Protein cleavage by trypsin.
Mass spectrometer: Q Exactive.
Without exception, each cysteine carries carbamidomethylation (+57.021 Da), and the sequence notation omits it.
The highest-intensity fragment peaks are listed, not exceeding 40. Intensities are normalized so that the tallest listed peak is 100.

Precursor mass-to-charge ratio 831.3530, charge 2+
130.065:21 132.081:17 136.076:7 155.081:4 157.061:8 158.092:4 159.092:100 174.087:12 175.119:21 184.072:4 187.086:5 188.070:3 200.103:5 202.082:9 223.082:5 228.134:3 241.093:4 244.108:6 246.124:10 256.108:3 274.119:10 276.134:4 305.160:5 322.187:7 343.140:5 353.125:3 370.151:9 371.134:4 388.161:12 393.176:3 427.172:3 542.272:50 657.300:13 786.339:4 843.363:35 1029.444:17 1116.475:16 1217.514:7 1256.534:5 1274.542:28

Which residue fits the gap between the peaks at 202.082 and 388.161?
The step is 186.079; tryptophan (W) has residue mass 186.079 and matches it.

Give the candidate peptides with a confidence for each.
- NSWGTSWGEDGYFR: very strong

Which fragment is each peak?
136.076 immonium Y
158.092 y1-NH3+
159.092 immonium W
174.087 a2+
175.119 y1+
184.072 b2-H2O+
202.082 b2+
244.108 int(WG)
246.124 int(SW-CO)
256.108 int(SW-H2O)
274.119 int(SW)
305.160 y2-NH3+
322.187 y2+
370.151 b3-H2O+
371.134 b3-NH3+
388.161 b3+
427.172 b4-H2O+
542.272 y4+
657.300 y5+
786.339 y6+
843.363 y7+
1029.444 y8+
1116.475 y9+
1217.514 y10+
1256.534 y11-H2O+
1274.542 y11+

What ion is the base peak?
That's immonium W at m/z 159.092, in other words the immonium ion of tryptophan.

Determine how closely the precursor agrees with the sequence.
Calc. m/z 831.3526, error +0.5 ppm.

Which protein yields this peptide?
Dipeptidyl peptidase 1 (CTSC, A0A3Q2LHV6), residues 527 to 540 (not unique: other genes encoding it, 1).